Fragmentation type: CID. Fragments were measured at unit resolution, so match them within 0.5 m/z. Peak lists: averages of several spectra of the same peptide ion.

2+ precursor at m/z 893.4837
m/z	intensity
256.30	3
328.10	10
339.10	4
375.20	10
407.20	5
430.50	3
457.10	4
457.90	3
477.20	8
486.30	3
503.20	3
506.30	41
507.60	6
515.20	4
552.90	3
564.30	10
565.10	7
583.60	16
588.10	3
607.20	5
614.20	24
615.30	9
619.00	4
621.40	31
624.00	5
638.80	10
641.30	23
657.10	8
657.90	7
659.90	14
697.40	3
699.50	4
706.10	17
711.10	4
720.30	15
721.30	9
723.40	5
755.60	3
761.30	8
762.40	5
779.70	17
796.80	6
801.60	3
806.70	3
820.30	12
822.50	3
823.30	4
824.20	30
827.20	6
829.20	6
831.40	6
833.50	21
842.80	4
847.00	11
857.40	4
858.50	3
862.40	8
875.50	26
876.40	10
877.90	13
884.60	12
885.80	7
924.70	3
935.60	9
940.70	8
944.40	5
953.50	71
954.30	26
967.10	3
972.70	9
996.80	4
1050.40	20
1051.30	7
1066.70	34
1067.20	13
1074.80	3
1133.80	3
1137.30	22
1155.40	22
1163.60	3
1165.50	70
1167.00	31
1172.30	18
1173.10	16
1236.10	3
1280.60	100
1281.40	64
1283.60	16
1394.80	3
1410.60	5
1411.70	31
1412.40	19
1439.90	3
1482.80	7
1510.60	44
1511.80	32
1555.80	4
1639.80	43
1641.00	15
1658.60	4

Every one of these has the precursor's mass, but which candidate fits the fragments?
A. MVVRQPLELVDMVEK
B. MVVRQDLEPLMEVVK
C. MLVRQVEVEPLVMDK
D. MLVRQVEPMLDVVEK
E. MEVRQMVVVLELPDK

A, MVVRQPLELVDMVEK. Ion matches (b and y): 24 for A, 10 for B, 4 for C, 11 for D and 6 for E.

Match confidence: 0.99
Marked peaks: y3 +VEK at 375.20; y4 +M at 506.30; y5 +D at 621.40; y6 +V at 720.30; y7 +L at 833.50; y13 at 1555.80; b4 at 486.30; b5 +Q at 614.20; b7 +PL at 824.20; b8 +E at 953.50; b9 +L at 1066.70; b10 +V at 1165.50; b11 +D at 1280.60; b12 +M at 1411.70; b13 +V at 1510.60; b14 +E at 1639.80; y8-H2O at 944.40; y11-NH3 at 1283.60; b8-H2O at 935.60; b12-NH3 at 1394.80; a13 at 1482.80; precursor-H2O++ at 884.60; b5 iso1 at 615.30; y6 iso1 at 721.30; b11 iso1 at 1281.40; b14 iso1 at 1641.00